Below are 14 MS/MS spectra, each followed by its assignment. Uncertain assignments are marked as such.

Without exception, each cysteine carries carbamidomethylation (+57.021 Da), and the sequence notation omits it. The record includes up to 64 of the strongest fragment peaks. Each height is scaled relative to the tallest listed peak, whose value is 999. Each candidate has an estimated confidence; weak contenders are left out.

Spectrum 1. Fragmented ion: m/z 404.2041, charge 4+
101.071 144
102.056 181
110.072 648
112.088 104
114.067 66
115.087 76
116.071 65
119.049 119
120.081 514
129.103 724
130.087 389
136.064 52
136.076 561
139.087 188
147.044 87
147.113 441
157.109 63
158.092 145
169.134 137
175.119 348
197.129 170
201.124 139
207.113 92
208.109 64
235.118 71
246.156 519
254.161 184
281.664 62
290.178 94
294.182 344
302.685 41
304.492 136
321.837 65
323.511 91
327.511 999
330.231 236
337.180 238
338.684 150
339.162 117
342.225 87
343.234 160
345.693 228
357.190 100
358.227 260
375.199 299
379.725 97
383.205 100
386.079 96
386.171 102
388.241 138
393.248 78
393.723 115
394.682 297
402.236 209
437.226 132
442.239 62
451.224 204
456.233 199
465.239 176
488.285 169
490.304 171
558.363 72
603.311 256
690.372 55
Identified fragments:
E immonium	102.06
H immonium	110.07
R-17 immonium	112.09
F immonium	120.08
y1-18	129.10
y1-17	130.09
y1	147.11
y3^2	197.13
b2	254.16
y2	294.18
b5^2	338.68
b3	383.21
y3	393.25
b8-98^2	465.24
y4	490.30
Top candidate: RPEHRPSS(ph)PPVFK [likely, 80%]; or RPEHRPS(ph)SPPVFK [long shot, 20%]

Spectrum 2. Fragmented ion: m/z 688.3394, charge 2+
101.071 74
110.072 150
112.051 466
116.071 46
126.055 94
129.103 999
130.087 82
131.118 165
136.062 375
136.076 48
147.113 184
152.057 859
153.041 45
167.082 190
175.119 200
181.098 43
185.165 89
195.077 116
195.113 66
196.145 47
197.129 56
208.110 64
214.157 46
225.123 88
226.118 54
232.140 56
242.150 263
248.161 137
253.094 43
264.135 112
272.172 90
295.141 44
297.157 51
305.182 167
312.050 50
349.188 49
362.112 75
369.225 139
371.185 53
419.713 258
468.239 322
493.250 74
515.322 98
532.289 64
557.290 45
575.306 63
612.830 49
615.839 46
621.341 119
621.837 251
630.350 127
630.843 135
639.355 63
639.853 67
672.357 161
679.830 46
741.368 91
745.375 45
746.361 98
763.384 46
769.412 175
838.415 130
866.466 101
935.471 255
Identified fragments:
a1	101.07
y1-18	129.10
y1-17	130.09
y1	147.11
b2-18	208.11
b2	226.12
y2	248.16
y3	305.18
b4-17	493.25
y5	515.32
precursor-98^2	639.36
precursor-98^2 13C	639.85
precursor-17^2	679.83
b7-98	763.38
Top candidate: QPQRPSS(ph)PLGTK [likely, 70%]; or QPQRPS(ph)SPLGTK [long shot, 20%]

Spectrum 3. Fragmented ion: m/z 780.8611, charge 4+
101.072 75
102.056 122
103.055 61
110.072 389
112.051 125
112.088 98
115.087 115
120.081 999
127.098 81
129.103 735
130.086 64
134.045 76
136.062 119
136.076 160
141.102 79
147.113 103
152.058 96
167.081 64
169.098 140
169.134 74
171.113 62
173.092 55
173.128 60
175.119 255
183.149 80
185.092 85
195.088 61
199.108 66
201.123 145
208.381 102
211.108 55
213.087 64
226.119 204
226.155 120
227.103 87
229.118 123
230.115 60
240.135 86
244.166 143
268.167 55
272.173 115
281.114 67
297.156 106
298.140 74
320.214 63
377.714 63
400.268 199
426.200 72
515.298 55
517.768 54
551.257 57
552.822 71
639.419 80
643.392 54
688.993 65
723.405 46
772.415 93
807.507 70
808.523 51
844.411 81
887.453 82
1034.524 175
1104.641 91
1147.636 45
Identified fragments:
Q immonium	101.07
E immonium	102.06
H immonium	110.07
R-17 immonium	112.09
F immonium	120.08
y1	175.12
a2	201.12
b2-18	211.11
b2	229.12
y2	272.17
y6-18^2	377.71
y3	400.27
y4	515.30
y8^2	517.77
b5	551.26
y5	643.39
b8	844.41
y7	887.45
y8	1034.52
Top candidate: IDGHQVGHPS(ph)GSFTEENTIFDEKDKPR [long shot, 30%]; or IDGHQVGHPSGS(ph)FTEENTIFDEKDKPR [long shot, 30%]; or IDGHQVGHPSGSFT(ph)EENTIFDEKDKPR [long shot, 20%]; or IDGHQVGHPSGSFTEENT(ph)IFDEKDKPR [long shot, 10%]

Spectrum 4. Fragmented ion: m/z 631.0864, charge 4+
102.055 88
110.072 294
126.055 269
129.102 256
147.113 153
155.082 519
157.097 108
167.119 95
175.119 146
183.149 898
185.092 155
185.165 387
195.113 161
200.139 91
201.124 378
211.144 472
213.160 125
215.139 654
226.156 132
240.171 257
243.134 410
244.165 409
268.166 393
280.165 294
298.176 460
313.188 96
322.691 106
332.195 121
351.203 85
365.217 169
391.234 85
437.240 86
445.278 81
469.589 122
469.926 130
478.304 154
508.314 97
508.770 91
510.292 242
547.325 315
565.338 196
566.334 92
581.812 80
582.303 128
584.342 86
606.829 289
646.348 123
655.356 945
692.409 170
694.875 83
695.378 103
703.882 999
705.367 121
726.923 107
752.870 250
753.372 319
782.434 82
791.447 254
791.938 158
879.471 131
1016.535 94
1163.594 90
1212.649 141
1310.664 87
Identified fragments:
E immonium	102.06
H immonium	110.07
y1-18	129.10
y1	147.11
y3-98^2	157.10
a2	215.14
y2-18	226.16
b2	243.13
y2	244.17
internal-PGI	268.17
internal-PIS-18	280.17
internal-PIS	298.18
y3-98	313.19
internal-PGIP	365.22
internal-PPPV	391.23
internal-PGIPI	478.30
internal-PISPL	508.31
y10-98^2	508.77
b5	510.29
internal-PGIPIS	565.34
y6-98	584.34
y12-98^2	606.83
y13-98^2	655.36
y14-98^2	703.88
y14^2	752.87
y14^2 13C	753.37
y9-98	879.47
y10-98	1016.54
y12-98	1212.65
Top candidate: LEPGIPISPLPPPVHSHASALS(ph)PK [likely, 80%]; or LEPGIPISPLPPPVHSHAS(ph)ALSPK [long shot, 5%]

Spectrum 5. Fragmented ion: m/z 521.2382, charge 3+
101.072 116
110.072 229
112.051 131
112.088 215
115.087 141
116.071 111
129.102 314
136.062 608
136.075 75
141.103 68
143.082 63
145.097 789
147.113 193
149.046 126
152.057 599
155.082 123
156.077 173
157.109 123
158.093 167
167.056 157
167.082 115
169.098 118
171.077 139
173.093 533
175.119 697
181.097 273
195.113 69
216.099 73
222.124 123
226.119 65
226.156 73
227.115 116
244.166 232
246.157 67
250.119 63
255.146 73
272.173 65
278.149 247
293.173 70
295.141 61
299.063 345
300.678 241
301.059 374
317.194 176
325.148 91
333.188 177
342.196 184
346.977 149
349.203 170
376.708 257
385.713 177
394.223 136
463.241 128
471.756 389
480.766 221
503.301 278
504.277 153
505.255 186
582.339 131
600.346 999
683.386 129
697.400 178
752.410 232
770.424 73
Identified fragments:
a2	101.07
R-17 immonium	112.09
y1-18	157.11
y1-17	158.09
y1	175.12
b3	216.10
b4-18	295.14
y5^2	300.68
y6^2	349.20
y4	503.30
y5-18	582.34
y5	600.35
y6	697.40
Top candidate: AGSPQDGAT(ph)PPVTQR [likely, 80%]; or AGS(ph)PQDGATPPVTQR [long shot, 10%]

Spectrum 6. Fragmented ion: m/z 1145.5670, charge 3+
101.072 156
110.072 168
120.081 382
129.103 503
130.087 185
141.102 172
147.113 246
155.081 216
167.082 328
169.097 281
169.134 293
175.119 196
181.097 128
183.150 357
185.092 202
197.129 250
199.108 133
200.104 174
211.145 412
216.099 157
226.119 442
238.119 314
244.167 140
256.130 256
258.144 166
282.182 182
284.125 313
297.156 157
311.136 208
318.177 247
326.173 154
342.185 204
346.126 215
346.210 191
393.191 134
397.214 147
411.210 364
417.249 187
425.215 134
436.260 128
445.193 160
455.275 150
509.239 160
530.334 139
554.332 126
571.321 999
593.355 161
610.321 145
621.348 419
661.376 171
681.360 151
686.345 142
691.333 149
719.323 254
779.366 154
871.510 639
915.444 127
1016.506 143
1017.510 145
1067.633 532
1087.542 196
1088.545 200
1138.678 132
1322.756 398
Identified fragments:
y1-18	129.10
y1-17	130.09
y1	147.11
b2-17	211.15
internal-PSA-18	238.12
internal-PSA	256.13
internal-PLA	282.18
y3	318.18
internal-PIM	342.19
y4	417.25
y8^2	436.26
y5	530.33
y6	661.38
y8	871.51
y10	1067.63
y11	1138.68
y13	1322.76
Top candidate: VKESTSS(ph)PSAYPGSSPLAATNPSAPVPIMLVGNK [toss-up, 40%]; or VKESTS(ph)SPSAYPGSSPLAATNPSAPVPIMLVGNK [long shot, 15%]; or VKES(ph)TSSPSAYPGSSPLAATNPSAPVPIMLVGNK [long shot, 10%]; or VKESTSSPS(ph)AYPGSSPLAATNPSAPVPIMLVGNK [long shot, 10%]

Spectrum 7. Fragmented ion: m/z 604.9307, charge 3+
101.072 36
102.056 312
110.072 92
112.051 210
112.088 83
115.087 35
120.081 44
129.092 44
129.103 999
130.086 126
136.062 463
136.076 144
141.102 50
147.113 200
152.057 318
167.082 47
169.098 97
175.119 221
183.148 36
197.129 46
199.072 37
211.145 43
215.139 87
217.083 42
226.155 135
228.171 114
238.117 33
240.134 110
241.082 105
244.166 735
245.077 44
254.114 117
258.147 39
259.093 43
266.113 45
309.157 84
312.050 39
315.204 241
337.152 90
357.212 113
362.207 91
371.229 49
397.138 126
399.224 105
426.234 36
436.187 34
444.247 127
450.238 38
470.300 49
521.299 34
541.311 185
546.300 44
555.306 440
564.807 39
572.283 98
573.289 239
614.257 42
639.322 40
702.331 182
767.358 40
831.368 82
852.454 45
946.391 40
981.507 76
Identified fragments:
E immonium	102.06
y1-18	129.10
y1-17	130.09
y1	147.11
b2-17	211.15
y2-18	226.16
b2	228.17
y2	244.17
y3	315.20
b3	357.21
internal-KEI	371.23
y4-18	426.23
y4	444.25
b4	470.30
y5	573.29
y6	702.33
y7	831.37
y8	946.39
Top candidate: VKEIT(ph)SEDEEEEAPK [toss-up, 50%]; or VKEITS(ph)EDEEEEAPK [toss-up, 50%]

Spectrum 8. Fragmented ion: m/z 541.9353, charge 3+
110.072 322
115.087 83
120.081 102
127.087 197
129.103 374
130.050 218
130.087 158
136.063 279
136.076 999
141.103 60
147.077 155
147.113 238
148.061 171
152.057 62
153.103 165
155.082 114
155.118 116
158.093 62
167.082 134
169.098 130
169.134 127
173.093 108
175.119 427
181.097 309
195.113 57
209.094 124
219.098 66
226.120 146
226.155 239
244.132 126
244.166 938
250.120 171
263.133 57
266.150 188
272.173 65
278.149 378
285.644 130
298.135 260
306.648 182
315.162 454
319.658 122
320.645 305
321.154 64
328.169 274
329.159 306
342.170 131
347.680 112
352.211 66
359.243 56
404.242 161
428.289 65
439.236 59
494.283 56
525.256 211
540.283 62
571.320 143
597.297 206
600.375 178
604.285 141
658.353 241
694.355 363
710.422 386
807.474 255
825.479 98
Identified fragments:
y1-18	129.10
y1-17	130.09
Y immonium	136.08
y1	147.11
b3-17^2	209.09
internal-TAA-18	226.12
y2-18	226.16
internal-TAA	244.13
y2	244.17
a2	250.12
y8-18^2	404.24
y4	428.29
y6	600.38
b5-98	604.29
y7-18	710.42
y8-18	807.47
y8	825.48
Top candidate: NYRTS(ph)PPQTAALPK [very likely, 85%]

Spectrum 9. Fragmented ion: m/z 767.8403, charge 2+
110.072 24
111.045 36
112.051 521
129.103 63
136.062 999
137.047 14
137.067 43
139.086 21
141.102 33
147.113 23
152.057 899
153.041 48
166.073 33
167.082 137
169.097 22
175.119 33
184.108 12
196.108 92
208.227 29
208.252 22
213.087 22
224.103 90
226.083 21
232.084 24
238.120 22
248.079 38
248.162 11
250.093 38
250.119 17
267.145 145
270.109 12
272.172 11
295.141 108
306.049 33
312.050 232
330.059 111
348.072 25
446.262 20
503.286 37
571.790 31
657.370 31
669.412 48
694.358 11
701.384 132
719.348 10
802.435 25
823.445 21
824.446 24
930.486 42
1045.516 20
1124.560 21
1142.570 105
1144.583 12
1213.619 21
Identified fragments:
y1-18	129.10
y1	147.11
b3-98	224.10
y2	248.16
b4-98	295.14
y4	446.26
y5	503.29
y12^2	571.79
y7	701.38
y8	802.44
y10	930.49
y11	1045.52
y12-18	1124.56
y12	1142.57
y13	1213.62
Top candidate: GS(ph)PAPDGATPTGPTTK [very likely, 90%]

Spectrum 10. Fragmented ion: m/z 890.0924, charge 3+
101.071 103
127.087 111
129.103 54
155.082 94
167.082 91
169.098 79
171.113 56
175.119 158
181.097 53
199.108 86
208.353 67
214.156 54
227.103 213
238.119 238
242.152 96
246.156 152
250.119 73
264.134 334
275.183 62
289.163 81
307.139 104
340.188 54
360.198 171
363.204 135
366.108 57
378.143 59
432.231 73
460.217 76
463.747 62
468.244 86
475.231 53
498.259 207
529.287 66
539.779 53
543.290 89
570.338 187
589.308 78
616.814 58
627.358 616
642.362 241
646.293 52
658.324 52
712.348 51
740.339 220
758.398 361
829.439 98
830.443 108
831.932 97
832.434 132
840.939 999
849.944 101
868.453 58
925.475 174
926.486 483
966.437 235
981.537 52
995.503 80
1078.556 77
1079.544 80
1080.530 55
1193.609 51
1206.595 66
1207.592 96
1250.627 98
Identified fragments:
Q immonium	101.07
internal-GP-28	127.09
internal-GP	155.08
internal-PA	169.10
internal-IG	171.11
y1	175.12
internal-PT-18	181.10
internal-PT	199.11
internal-IQ-28	214.16
internal-PE	227.10
internal-IQ	242.15
y2	289.16
internal-PEI	340.19
y3	360.20
internal-PPPA	363.20
internal-PTS(ph)	366.11
b3	378.14
y9^2	463.75
internal-PEIQ	468.24
y10-98^2	498.26
y5	570.34
y6	627.36
b7-98	642.36
y12^2	646.29
a7	712.35
b7	740.34
y7	758.40
y8	829.44
b9-98	868.45
y9	926.49
b9	966.44
b10-98	981.54
y10-98	995.50
y12-98	1193.61
b11	1207.59
y13-98	1250.63
Top candidate: LPS(ph)PPPAPEIQIGPTS(ph)PAMGPIANR [near certain, 99%]

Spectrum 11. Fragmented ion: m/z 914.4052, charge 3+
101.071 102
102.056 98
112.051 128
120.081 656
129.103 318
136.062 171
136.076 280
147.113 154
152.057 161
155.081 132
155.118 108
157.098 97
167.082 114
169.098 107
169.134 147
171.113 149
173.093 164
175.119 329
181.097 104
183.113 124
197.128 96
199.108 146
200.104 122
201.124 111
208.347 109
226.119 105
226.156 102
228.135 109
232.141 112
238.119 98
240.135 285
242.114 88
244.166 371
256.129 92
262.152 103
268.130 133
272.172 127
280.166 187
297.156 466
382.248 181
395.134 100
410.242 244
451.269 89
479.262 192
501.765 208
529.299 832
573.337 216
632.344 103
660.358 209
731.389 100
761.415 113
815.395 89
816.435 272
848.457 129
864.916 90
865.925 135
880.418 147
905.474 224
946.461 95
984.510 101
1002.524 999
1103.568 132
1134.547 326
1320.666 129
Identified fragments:
Q immonium	101.07
F immonium	120.08
y1	175.12
b2	200.10
internal-TPG-18	238.12
internal-PGS	242.11
internal-TPG	256.13
y2	262.15
y10^2	501.77
y5	573.34
y6	660.36
y7	761.42
y8	848.46
y9	905.47
y10-18	984.51
y10	1002.52
y11	1103.57
Top candidate: AQNT(ph)GTSTGSFGSGSFATPGSTSPTLSR [long shot, 20%]; or AQNTGTS(ph)TGSFGSGSFATPGSTSPTLSR [long shot, 20%]; or AQNTGT(ph)STGSFGSGSFATPGSTSPTLSR [long shot, 15%]; or AQNTGTSTGSFGSGS(ph)FATPGSTSPTLSR [long shot, 10%]

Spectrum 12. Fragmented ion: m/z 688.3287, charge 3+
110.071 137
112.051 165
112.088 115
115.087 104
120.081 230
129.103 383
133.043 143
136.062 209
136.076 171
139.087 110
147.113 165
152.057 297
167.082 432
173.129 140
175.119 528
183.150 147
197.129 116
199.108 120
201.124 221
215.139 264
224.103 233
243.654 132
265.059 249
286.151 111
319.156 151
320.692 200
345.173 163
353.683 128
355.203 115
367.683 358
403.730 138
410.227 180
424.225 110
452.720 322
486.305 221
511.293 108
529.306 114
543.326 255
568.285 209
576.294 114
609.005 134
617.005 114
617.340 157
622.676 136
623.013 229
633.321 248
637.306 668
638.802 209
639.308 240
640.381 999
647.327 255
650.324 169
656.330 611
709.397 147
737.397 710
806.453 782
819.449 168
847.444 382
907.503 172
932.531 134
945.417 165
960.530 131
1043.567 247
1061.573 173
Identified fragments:
R-17 immonium	112.09
y1	175.12
internal-LT-18	197.13
internal-TP	199.11
internal-LT	215.14
y4^2	243.65
internal-S(ph)P	265.06
b2	286.15
b6-98^2	319.16
y6^2	320.69
y7-98^2	355.20
b7-98^2	367.68
y8-98^2	403.73
b8-98^2	424.23
y8^2	452.72
y4	486.31
y5	543.33
b5	568.29
b6-98	637.31
y6	640.38
y12-17^2	656.33
y7-98	709.40
y8-98	806.45
b8-98	847.44
y9-98	907.50
b8	945.42
b9-98	960.53
b10-98	1061.57
Top candidate: REGPQS(ph)PLLTPS(ph)PGPLTR [near certain, 99%]

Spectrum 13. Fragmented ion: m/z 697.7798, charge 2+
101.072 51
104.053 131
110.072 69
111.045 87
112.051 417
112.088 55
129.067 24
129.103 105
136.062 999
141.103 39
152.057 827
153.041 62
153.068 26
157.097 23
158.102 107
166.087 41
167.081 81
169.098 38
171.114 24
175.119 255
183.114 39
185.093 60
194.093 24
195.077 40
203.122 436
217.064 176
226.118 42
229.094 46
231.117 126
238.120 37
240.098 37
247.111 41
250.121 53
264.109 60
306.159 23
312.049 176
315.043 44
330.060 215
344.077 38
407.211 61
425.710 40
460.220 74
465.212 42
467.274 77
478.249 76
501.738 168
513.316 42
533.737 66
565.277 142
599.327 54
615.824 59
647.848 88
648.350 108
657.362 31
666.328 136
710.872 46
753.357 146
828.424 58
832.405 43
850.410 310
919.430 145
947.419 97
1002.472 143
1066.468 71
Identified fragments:
M immonium	104.05
R-17 immonium	112.09
y1	175.12
a2	203.12
b2	231.12
y2	306.16
y3	407.21
y8^2	425.71
y9-98^2	460.22
y4	478.25
y10-98^2	533.74
y5	565.28
y6	666.33
y7	753.36
y8-18	832.41
y8	850.41
y9-98	919.43
y10-98	1066.47
Top candidate: MVM(ox)S(ph)PSTSATMR [near certain, 99%]

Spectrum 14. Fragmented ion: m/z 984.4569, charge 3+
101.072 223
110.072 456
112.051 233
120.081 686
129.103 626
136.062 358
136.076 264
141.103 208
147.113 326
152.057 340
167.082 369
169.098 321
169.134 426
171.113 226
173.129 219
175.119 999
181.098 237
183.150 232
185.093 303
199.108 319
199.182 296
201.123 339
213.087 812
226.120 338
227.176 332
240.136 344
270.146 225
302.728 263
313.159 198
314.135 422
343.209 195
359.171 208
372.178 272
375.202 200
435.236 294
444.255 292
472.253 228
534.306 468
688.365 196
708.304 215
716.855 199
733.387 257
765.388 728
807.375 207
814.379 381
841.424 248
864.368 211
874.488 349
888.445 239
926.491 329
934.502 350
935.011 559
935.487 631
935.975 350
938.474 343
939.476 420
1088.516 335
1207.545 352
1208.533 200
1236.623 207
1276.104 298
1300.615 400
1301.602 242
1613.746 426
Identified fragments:
y1	175.12
b3-98	313.16
y3	375.20
y6	688.37
b6	708.30
y15^2	807.38
b8-18	864.37
y8	888.45
y10	1088.52
b11-18	1207.55
b11-17	1208.53
y12	1300.62
y15	1613.75
Top candidate: SRS(ph)PSISSLETIPDTPDAEEAALEAER [likely, 70%]; or S(ph)RSPSISSLETIPDTPDAEEAALEAER [long shot, 15%]

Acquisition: The sample comes from Neurospora crassa. Proteins were proteolysed with trypsin. Analysis was carried out on Q Exactive.